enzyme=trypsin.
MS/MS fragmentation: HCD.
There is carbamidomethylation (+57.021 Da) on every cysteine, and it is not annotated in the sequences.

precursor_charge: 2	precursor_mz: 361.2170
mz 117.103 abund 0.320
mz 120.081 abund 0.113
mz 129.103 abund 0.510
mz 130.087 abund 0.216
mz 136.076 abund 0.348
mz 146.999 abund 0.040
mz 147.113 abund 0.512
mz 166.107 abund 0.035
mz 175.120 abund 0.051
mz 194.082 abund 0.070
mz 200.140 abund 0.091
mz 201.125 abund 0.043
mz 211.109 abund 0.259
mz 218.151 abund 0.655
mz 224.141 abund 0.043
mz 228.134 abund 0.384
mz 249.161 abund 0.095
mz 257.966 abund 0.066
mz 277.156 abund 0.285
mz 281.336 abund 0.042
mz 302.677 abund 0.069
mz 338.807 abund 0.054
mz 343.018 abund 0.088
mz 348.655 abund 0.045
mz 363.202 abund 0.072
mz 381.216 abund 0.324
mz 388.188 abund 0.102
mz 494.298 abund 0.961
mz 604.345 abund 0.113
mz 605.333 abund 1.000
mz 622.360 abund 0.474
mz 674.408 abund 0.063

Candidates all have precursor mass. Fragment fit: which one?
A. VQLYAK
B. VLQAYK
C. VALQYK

A, peptide VQLYAK. Matched b and y ions per candidate: 6 for A, 3 for B and 2 for C.

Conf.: very strong
Peak assignments: 147.113 [y1]; 218.151 [y2]; 381.216 [y3]; 494.298 [y4]; 622.360 [y5]; 228.134 [b2]; 129.103 [y1-H2O]; 130.087 [y1-NH3]; 201.125 [y2-NH3]; 363.202 [y3-H2O]; 605.333 [y5-NH3]; 211.109 [b2-NH3]; 200.140 [a2]; 249.161 [int(LY-CO)]; 277.156 [int(LY)]; 136.076 [imm. Y]